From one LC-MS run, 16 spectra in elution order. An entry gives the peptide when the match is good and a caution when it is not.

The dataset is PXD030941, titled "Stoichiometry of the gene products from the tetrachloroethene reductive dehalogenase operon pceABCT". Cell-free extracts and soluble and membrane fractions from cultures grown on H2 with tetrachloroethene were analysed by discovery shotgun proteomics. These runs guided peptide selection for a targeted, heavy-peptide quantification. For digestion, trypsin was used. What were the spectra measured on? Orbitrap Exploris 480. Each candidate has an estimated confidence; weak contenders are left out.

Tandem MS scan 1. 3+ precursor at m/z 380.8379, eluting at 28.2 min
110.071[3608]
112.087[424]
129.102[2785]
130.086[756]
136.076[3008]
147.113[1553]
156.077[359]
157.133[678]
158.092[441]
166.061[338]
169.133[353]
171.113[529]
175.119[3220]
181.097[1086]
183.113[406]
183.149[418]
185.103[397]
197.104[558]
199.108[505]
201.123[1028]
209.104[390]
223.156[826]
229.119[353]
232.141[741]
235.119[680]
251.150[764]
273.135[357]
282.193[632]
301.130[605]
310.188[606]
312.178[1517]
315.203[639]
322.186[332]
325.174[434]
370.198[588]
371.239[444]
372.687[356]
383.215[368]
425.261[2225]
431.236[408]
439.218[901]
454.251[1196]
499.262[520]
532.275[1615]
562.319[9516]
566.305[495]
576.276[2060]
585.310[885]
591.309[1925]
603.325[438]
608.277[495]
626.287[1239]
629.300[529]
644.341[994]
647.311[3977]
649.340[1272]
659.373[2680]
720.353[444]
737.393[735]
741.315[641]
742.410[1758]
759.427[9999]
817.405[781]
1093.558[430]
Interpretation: YC[+57.0215]PEHAAHR, firm
Marked peaks:
ion	m/z
y(1) +R	175.119
y(2) +H	312.178
y(3) +A	383.215
y(4) +A	454.251
y(5) +H	591.309
y(6) +E	720.353
y(7) +P	817.405
y(1)-NH3	158.092
imm H	110.071
imm R-NH3	112.087
imm Y	136.076

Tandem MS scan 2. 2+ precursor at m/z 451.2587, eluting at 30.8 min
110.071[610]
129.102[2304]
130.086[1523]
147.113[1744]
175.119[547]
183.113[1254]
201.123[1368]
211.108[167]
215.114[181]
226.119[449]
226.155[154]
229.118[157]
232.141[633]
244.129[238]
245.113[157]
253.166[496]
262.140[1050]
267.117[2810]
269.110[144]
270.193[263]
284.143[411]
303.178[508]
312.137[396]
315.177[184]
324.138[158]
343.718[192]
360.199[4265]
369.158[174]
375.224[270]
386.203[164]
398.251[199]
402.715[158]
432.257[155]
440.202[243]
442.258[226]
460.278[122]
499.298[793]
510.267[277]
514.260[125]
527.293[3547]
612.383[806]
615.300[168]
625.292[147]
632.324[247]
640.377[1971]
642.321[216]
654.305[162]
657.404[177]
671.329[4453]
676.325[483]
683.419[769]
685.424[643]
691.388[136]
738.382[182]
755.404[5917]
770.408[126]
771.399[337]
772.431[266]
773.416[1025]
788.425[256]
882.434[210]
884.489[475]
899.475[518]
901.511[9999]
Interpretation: IRQELDK, firm
Marked peaks:
ion	m/z
y(1) +K	147.113
y(2) +D	262.140
y(3) +L	375.224
y(5) +QE	632.324
y(6) +R	788.425
b(2) +IR	270.193
b(3) +Q	398.251
b(4) +E	527.293
b(5) +L	640.377
b(6) +D	755.404
y(1)-H2O	129.102
y(1)-NH3	130.086
y(2)-H2O	244.129
y(2)-NH3	245.113
y(5)-NH3	615.300
y(6)-H2O	770.408
y(6)-NH3	771.399
y(6)-NH3²⁺	386.203
b(2)-NH3	253.166
b(4)-NH3	510.267
b(6)-NH3	738.382
a(4)	499.298
a(5)	612.383
parent-H2O²⁺	442.258
parent	901.511

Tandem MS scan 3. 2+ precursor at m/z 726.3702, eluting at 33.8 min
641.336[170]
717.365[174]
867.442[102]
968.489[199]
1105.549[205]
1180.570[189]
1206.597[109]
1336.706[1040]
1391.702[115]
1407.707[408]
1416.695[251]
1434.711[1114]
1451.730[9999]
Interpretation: DLTHTSRPSNAPR, good
Marked peaks:
ion	m/z
y(6)	641.336
y(12)	1336.706
b(11)	1180.570
y(8)-NH3	867.442
y(9)-NH3	968.489
y(10)-NH3	1105.549
y(11)-NH3	1206.597
parent-H2O²⁺	717.365
parent	1451.730

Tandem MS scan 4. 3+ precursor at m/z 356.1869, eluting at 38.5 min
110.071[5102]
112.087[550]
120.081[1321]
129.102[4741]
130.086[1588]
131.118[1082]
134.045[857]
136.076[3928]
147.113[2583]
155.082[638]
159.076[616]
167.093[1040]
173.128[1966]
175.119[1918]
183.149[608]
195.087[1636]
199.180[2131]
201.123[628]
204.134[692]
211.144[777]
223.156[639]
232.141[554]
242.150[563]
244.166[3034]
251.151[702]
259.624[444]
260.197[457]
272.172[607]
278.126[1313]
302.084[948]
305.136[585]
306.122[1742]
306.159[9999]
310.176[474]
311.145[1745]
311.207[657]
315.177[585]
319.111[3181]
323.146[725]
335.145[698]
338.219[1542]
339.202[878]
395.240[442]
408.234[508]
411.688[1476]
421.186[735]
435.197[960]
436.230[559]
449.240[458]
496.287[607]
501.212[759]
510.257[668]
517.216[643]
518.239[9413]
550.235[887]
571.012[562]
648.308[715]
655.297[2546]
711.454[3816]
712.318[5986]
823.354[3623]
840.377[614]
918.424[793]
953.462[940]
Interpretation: ILQGHPDMR, firm
Marked peaks:
ion	m/z
y(1) +R	175.119
y(2) +M	306.159
y(3) +D	421.186
y(4) +P	518.239
y(4)²⁺	259.624
y(5) +H	655.297
y(6) +G	712.318
y(7) +Q	840.377
y(8) +L	953.462
y(4)-NH3	501.212
y(7)-NH3	823.354
y(7)-H2O²⁺	411.688
b(6)-NH3²⁺	315.177
a(2)	199.180
internal GH-CO	167.093
internal GH	195.087
internal LQ	242.150
internal QGH	323.146
internal LQGH	436.230
imm H	110.071
imm R-NH3	112.087

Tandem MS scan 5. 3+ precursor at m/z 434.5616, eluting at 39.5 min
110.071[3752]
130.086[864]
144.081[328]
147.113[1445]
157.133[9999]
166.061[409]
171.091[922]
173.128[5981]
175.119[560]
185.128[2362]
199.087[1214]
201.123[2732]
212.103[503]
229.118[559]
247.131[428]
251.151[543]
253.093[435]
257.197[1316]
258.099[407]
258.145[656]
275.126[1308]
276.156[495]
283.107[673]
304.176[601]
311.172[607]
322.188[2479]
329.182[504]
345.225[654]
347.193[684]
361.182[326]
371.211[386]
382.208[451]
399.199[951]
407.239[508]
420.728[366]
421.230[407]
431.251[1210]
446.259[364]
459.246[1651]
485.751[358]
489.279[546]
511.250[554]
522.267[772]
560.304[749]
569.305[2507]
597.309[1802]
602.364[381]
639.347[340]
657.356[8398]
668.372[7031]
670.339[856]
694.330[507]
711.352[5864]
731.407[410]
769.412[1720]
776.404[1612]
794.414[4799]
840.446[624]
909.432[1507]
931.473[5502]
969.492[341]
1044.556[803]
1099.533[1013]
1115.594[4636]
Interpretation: ALEEQELKGER, firm
Marked peaks:
ion	m/z
y(1) +R	175.119
y(3) +GE	361.182
y(4) +K	489.279
y(5) +L	602.364
y(6) +E	731.407
b(2) +AL	185.128
y(7)-H2O²⁺	421.230
y(8)-H2O²⁺	485.751
y(9)-H2O	1099.533
a(2)	157.133

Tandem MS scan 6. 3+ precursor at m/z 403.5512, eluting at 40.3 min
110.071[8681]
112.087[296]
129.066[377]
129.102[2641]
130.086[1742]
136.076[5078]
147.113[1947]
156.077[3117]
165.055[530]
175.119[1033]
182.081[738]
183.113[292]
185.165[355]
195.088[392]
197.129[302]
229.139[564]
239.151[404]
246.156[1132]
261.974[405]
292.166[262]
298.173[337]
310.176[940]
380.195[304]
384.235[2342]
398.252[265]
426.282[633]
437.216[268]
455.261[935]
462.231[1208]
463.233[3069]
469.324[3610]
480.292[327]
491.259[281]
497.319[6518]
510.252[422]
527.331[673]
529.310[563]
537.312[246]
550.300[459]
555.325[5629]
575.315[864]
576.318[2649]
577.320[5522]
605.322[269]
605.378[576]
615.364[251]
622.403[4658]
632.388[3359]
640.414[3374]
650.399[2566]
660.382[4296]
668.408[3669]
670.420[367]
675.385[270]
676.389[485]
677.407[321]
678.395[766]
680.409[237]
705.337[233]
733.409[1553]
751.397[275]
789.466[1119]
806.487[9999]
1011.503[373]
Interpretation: GHILEPATGTGR, good
Marked peaks:
ion	m/z
y(1) +R	175.119
y(5)	491.259
y(11)²⁺	576.318
b(2) +GH	195.088
b(5) +ILE	550.300
imm H	110.071
imm R-NH3	112.087

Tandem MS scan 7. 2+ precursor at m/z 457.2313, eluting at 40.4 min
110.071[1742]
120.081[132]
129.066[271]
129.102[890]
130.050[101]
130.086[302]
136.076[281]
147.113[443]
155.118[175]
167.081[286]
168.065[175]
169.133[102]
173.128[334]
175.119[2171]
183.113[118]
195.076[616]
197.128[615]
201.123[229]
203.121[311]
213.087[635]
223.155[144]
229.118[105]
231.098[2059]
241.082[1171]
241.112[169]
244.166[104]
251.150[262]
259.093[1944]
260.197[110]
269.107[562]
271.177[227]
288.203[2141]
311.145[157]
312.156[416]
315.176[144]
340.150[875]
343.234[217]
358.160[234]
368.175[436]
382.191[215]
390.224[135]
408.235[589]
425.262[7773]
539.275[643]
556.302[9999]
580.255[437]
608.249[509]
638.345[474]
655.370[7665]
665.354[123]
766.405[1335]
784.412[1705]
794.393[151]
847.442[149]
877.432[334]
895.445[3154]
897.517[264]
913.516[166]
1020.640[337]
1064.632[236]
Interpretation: EEVMHIR, firm
Marked peaks:
ion	m/z
y(1) +R	175.119
y(2) +I	288.203
y(3) +H	425.262
y(4) +M	556.302
y(5) +V	655.370
y(6) +E	784.412
b(2) +EE	259.093
b(3) +V	358.160
y(2)-NH3	271.177
y(3)-NH3	408.235
y(4)-NH3	539.275
y(5)-NH3	638.345
y(6)-H2O	766.405
b(2)-H2O	241.082
b(3)-H2O	340.150
b(5)-H2O	608.249
a(2)	231.098
internal EV-CO	201.123
internal HI-CO	223.155
internal EV	229.118
internal MH-CO	241.112
internal HI	251.150
internal MH	269.107
internal VMH	368.175
internal MHI	382.191
imm H	110.071

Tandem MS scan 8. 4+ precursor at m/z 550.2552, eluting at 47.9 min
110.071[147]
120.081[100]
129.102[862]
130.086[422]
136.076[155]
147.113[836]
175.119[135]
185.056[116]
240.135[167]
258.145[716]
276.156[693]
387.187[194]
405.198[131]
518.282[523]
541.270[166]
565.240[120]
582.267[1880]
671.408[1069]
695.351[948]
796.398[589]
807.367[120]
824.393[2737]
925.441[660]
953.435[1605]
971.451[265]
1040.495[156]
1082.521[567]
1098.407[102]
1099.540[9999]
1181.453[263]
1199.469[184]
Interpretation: DNPNGDHPYDSDTVPDLAKK, tentative
Marked peaks:
ion	m/z
y(1) +K	147.113
y(6)	671.408
y(1)-H2O	129.102
y(1)-NH3	130.086
imm H	110.071
imm Y	136.076
Likely interfering peptide: RYFDIEEK [z=2] - y(2) 276.156, y(3) 405.198, y(4) 518.282, b(4) 582.267, b(5) 695.351, b(6) 824.393, b(7) 953.435

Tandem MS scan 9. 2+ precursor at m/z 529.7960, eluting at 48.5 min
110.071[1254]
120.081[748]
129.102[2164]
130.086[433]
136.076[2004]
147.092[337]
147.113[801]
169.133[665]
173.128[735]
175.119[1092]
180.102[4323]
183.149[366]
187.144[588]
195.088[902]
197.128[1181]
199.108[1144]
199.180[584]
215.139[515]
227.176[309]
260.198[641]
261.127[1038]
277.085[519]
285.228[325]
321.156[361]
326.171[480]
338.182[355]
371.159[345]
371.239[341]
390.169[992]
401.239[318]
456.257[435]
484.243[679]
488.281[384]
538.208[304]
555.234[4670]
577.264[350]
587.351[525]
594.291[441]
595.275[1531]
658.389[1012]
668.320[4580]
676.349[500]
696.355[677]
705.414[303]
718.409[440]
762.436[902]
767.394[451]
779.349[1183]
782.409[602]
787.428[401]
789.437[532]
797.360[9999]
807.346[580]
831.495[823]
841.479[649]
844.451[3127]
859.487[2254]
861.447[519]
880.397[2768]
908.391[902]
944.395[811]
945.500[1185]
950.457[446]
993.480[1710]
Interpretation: LTGEAVEIAR, good
Marked peaks:
ion	m/z
y(1) +R	175.119
y(4) +EIA	488.281
y(5) +V	587.351
y(6) +A	658.389
y(7) +E	787.428
y(8) +G	844.451
y(9) +T	945.500
b(2) +LT	215.139
b(2)-H2O	197.128
a(2)	187.144
Likely interfering peptide: LM[+15.9949]EIGC[+57.0215]YR [z=2] - b(2) 261.127, y(2) 338.182, b(3) 390.169, y(4) 555.234, y(5) 668.320, y(6) 797.360, y(7) 944.395

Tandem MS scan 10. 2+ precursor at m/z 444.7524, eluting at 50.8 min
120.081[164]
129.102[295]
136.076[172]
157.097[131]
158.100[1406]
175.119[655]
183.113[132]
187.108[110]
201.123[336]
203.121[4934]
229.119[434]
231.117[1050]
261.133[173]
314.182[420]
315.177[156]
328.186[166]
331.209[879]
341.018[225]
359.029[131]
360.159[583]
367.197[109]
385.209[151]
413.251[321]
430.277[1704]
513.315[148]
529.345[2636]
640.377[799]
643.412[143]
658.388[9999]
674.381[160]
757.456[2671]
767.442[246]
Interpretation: MVEVVGVR, firm
Marked peaks:
ion	m/z
y(1) +R	175.119
y(3) +GV	331.209
y(4) +V	430.277
y(5) +V	529.345
y(6) +E	658.388
y(7) +V	757.456
b(2) +MV	231.117
b(3) +E	360.159
y(3)-NH3	314.182
y(4)-NH3	413.251
y(6)-H2O	640.377
a(2)	203.121
internal VG-CO	129.102
internal VG	157.097
internal VE-CO	201.123
internal VE	229.119
internal VEV	328.186
internal EVVG	385.209

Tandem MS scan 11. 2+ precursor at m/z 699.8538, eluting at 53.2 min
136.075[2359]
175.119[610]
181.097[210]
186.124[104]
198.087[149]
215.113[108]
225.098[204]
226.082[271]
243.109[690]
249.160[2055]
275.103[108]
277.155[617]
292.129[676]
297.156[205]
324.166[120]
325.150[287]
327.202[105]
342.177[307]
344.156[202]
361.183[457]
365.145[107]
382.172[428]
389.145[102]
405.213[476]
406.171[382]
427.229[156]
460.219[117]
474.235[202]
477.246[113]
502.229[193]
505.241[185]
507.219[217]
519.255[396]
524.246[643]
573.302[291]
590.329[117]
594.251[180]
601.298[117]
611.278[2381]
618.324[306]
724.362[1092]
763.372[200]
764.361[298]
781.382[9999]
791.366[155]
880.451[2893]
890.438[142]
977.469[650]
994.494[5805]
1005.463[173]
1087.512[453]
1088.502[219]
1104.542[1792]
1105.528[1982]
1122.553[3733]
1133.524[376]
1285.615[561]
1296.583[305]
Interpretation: LYQNVGLSYGER, firm
Marked peaks:
ion	m/z
y(1) +R	175.119
y(3) +GE	361.183
y(4) +Y	524.246
y(5) +S	611.278
y(6) +L	724.362
y(7) +G	781.382
y(8) +V	880.451
y(9) +N	994.494
y(10) +Q	1122.553
y(11) +Y	1285.615
b(2) +LY	277.155
b(3) +Q	405.213
b(4) +N	519.255
b(5) +V	618.324
y(3)-NH3	344.156
y(4)-NH3	507.219
y(5)-NH3	594.251
y(7)-H2O	763.372
y(7)-NH3	764.361
y(9)-NH3	977.469
y(10)-H2O	1104.542
y(10)-NH3	1105.528
b(4)-NH3	502.229
b(5)-NH3	601.298
a(2)	249.160
a(5)	590.329
internal QN-CO	215.113
internal QN	243.109
internal YQ	292.129
internal QNV	342.177
internal YQN	406.171
internal YQNV	505.241
imm Y	136.075

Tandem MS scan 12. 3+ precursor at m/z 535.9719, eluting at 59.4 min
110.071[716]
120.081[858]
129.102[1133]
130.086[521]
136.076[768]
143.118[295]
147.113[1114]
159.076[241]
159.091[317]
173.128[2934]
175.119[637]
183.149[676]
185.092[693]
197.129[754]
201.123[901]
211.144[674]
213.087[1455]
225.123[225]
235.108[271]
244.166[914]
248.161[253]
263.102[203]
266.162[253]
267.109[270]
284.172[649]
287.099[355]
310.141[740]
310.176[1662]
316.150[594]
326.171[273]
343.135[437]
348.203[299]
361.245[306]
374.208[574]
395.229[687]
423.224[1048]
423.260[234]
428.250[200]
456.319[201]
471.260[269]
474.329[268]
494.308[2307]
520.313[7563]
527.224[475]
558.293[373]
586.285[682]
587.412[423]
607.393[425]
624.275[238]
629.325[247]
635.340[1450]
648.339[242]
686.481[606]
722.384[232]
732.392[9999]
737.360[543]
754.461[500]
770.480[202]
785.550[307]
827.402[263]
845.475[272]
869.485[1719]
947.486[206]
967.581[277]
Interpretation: EHPYPLVNTVIVPK, good
Marked peaks:
ion	m/z
y(1) +K	147.113
y(2) +P	244.166
y(4) +IV	456.319
y(7) +NTV	770.480
b(2) +EH	267.109
b(4) +PY	527.224
b(5) +P	624.275
b(6) +L	737.360
y(1)-H2O	129.102
y(1)-NH3	130.086
imm H	110.071
imm Y	136.076

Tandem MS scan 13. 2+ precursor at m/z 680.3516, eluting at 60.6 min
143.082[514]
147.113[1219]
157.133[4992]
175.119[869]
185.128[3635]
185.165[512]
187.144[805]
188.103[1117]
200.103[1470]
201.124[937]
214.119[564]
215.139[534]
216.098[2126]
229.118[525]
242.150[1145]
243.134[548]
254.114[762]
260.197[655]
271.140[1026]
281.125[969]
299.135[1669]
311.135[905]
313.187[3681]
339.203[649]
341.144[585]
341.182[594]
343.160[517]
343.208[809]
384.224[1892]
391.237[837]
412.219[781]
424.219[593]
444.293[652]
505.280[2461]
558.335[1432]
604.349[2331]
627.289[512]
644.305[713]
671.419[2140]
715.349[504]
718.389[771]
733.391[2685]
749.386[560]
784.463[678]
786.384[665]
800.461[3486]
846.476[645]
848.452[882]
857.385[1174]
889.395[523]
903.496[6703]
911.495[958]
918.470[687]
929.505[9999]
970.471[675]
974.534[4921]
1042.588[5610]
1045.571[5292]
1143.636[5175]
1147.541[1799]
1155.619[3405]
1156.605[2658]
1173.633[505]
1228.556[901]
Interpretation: VLNDAEMGEILR, good
Marked peaks:
ion	m/z
y(1) +R	175.119
y(6)	718.389
y(7)²⁺ +E	424.219
y(8) +A	918.470
y(10) +ND	1147.541
a(2)	185.165
Likely interfering peptide: ALQAAGLEVNMIK [z=2] - y(1) 147.113, b(2) 185.128, y(2) 260.197, b(3) 313.187, b(4) 384.224, y(3) 391.237, y(4) 505.280, y(5) 604.349, y(6) 733.391, y(7) 846.476, y(8) 903.496, y(9) 974.534, y(10) 1045.571, y(11) 1173.633

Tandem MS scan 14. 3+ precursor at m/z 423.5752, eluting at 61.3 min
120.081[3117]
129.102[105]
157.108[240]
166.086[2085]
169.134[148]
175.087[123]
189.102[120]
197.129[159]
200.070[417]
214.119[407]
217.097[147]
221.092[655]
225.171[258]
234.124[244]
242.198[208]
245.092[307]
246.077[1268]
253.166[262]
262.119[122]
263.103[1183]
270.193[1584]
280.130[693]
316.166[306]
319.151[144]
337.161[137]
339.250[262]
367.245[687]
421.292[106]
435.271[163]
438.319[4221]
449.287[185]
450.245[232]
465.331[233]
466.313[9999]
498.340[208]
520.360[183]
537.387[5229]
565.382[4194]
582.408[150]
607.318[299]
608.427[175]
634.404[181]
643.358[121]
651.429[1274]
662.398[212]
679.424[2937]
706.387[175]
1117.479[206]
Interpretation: HAQILVGDFLR, good
Marked peaks:
ion	m/z
y(3) +FLR	435.271
y(5) +GD	607.318
y(6) +V	706.387
b(3) +HAQ	337.161
b(4) +I	450.245
b(6) +LV	662.398
y(1)-H2O	157.108
y(2)-H2O	270.193
b(3)-H2O	319.151
a(6)	634.404
imm F	120.081

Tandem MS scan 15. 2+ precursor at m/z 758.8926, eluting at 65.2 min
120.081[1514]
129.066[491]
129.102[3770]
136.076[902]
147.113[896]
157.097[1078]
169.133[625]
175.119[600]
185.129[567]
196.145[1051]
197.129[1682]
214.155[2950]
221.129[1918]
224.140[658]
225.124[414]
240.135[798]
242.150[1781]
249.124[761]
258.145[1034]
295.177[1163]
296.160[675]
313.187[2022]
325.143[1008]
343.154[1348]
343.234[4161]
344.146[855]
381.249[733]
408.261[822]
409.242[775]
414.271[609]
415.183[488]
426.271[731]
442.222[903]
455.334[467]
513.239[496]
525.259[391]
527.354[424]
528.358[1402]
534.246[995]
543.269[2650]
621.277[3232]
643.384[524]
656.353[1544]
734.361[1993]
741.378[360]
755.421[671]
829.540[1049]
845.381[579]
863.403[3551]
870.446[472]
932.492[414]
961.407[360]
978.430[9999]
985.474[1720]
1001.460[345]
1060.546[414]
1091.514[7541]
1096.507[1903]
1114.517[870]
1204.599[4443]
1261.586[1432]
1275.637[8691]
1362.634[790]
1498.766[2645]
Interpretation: QIALIDEISGGNMR, firm
Marked peaks:
ion	m/z
y(1) +R	175.119
y(5)	534.246
y(6) +S	621.277
y(7) +I	734.361
y(8) +E	863.403
y(9) +D	978.430
y(10) +I	1091.514
y(11) +L	1204.599
y(12) +A	1275.637
b(2) +QI	242.150
b(3) +A	313.187
b(4) +L	426.271
y(9)-NH3	961.407
b(2)-H2O	224.140
b(2)-NH3	225.124
b(3)-H2O	295.177
b(3)-NH3	296.160
b(4)-H2O	408.261
b(4)-NH3	409.242
a(2)	214.155
internal IA	185.129
internal ISG-H2O	240.135
internal ISG	258.145

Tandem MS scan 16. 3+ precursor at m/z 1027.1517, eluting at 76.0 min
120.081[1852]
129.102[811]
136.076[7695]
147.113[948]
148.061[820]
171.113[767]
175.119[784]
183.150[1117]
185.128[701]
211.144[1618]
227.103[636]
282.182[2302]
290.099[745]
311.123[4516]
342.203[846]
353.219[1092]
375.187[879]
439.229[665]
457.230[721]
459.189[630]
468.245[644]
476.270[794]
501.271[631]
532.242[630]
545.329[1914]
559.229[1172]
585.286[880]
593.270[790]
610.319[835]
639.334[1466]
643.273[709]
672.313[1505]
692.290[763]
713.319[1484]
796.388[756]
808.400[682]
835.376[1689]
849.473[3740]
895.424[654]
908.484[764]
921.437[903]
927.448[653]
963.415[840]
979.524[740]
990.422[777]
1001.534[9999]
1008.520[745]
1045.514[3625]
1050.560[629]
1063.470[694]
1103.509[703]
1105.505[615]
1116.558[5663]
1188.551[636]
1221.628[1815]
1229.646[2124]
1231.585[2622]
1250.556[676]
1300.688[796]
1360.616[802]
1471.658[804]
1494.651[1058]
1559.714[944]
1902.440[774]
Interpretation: ALSMEPDVM[+15.9949]LFDEPTSALDPEMVGEVLK, good / ALSM[+15.9949]EPDVMLFDEPTSALDPEMVGEVLK, speculative
Same sequence; the site is what is uncertain.
Marked peaks under the best match:
ion	m/z
y(1) +K	147.113
y(5)	545.329
y(9)	1001.534
y(9)²⁺	501.271
y(10) +D	1116.558
y(11) +L	1229.646
y(12) +A	1300.688
y(19)²⁺	1045.514
b(2) +AL	185.128
b(5) +SME	532.242
b(9)	990.422
b(10) +L	1103.509
b(13) +FDE	1494.651
y(1)-H2O	129.102
internal EVL	342.203
internal PDVM[+15.9949]	459.189
internal PTSALD	585.286
internal PEMVGE	643.273
imm F	120.081